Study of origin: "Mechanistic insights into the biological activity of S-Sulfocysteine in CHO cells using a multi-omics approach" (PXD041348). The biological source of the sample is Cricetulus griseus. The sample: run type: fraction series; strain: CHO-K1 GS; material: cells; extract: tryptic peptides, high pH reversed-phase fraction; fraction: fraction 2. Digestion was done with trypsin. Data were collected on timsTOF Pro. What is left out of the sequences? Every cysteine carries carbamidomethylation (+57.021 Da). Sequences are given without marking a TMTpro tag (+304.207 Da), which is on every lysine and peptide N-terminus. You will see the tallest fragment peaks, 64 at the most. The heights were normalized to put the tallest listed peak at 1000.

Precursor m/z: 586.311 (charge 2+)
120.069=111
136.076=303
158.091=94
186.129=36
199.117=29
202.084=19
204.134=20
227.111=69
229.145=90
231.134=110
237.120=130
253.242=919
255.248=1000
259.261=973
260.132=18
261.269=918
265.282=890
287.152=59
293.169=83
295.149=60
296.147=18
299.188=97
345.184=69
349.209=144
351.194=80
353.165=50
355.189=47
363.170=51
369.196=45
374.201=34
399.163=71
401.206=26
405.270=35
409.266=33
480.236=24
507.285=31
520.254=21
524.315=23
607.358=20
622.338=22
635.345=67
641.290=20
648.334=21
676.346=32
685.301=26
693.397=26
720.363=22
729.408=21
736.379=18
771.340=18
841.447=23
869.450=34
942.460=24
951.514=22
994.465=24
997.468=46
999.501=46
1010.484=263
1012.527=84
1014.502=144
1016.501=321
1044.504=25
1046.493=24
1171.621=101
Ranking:
1) MAQYAQR [probable, 90%]
PTMs: only the fixed ones
Intensity explained: 8%
Backbone bonds with an ion: 4 of 6
Precursor neutral mass: 1170.607 Da
Ion assignments: immonium Y = 136.08, y1-NH3 = 158.09, b2 = 507.29, y4-NH3 = 520.25, a3 = 607.36, b3 = 635.35, y6 = 736.38, b5 = 869.45, p = 1171.62